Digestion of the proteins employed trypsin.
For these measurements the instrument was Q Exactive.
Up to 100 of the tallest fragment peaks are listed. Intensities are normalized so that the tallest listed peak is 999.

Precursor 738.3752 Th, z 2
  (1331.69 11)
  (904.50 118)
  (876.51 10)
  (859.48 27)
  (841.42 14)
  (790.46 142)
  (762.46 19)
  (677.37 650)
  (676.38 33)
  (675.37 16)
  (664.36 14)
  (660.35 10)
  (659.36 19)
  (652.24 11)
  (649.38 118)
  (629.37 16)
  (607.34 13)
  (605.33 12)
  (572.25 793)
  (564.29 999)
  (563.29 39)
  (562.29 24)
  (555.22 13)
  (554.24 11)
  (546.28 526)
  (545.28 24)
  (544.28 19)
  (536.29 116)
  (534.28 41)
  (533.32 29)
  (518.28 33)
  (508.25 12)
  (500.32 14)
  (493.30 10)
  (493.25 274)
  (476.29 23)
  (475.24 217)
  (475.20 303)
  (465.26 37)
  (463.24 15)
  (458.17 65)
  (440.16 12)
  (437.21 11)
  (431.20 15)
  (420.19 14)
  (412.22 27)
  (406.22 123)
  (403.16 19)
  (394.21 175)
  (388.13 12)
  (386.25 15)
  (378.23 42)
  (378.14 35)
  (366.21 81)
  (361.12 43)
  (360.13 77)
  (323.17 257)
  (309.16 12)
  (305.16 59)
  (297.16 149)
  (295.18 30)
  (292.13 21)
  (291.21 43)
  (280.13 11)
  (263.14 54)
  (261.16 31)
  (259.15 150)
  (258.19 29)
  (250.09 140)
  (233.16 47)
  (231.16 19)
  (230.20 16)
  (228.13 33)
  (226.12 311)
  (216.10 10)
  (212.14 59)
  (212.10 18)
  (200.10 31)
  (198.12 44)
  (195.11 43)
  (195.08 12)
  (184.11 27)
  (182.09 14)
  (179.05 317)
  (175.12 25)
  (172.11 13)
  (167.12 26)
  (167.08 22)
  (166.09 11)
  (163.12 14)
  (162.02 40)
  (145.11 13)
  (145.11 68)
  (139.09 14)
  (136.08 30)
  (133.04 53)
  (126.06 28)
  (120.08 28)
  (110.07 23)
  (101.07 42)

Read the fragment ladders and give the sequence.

Charge 2+ and m/z 738.3752 put the neutral mass of the precursor at 1474.736 Da.

Series: y; read from: C-terminus; start: water plus a proton (19.018):
y1 179.05: +160.03 = C(+57.02)
y2 250.09: +71.04 = A
y3 378.14: +128.05 = Q
y4 475.20: +97.06 = P
y5 572.25: +97.05 = P
Last y ion to whole peptide (MH+): 903.49 = a gap, left open

Here is the b series, read from the N-terminus and starting from a proton (1.007):
b1 259.15: +258.14 = N with the terminal +144.10
b2 406.22: +147.07 = F
b3 493.25: +87.03 = S
b4 564.29: +71.04 = A
b5 677.37: +113.08 = L/I
b6 790.46: +113.09 = L/I
b7 904.50: +114.04 = N

Match: [+144.1021]-NFSAIINPPQAC[+57.0215], calculated mass 1474.736 Da. The steps do not tell L from I, so the letters chosen there are not shown by the ladders.

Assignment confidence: confident
Labelled peaks: y1 (179.05), y2 (250.09), y3 (378.14), y4 (475.20), y5 (572.25), b1 (259.15), b2 (406.22), b3 (493.25), b4 (564.29), b5 (677.37), b6 (790.46), b7 (904.50), y3-H2O (360.13), y3-NH3 (361.12), y4-NH3 (458.17), y5-NH3 (555.22), b3-H2O (475.24), b4-H2O (546.28), b5-H2O (659.36), b5-NH3 (660.35), a1 (231.16), a2 (378.23), a3 (465.26), a4 (536.29), a5 (649.38), a6 (762.46), a7 (876.51), internal PP-CO (167.12), internal QA-CO (172.11), internal NP-CO (184.11), internal PP (195.11), internal PQ-CO (198.12), internal QA (200.10), internal NP (212.10), internal PQ (226.12), internal IN (228.13), internal PQA (297.16), internal NPP (309.16), internal PPQ (323.17), internal PPQA (394.21), internal NPPQ (437.21), immonium Q (101.07), immonium F (120.08), immonium C(cam) (133.04), cleaved tag (145.11)